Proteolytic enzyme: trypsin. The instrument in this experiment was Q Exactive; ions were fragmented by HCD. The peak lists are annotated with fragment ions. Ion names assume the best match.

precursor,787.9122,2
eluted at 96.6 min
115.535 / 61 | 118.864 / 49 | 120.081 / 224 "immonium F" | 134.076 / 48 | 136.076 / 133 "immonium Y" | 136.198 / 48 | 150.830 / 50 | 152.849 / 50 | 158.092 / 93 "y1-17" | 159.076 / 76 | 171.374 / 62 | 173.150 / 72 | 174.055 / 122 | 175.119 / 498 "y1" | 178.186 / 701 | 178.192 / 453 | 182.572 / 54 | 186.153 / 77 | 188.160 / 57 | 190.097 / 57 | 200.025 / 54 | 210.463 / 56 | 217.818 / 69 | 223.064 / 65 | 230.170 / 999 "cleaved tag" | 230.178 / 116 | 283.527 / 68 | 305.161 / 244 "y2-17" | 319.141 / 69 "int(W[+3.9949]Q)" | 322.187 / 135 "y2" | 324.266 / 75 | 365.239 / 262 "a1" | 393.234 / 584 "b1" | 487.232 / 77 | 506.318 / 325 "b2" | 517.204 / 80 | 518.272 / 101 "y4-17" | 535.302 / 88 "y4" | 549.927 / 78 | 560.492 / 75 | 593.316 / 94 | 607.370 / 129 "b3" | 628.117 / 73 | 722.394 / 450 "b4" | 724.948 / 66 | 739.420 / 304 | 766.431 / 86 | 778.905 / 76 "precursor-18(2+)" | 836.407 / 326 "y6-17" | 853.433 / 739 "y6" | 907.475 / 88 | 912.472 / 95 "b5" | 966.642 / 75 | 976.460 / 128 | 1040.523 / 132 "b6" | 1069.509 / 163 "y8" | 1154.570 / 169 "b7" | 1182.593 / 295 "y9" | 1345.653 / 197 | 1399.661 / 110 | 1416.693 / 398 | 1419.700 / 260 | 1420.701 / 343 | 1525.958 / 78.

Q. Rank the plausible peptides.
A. [+229.1629]-YITDW[+3.9949]QNVFR 0.90

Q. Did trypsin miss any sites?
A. No missed cleavages.

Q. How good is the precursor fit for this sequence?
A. Calculated m/z 787.9119 implies an error of +0.4 ppm.

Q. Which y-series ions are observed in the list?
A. y1, y2, y4, y6, y8 and y9.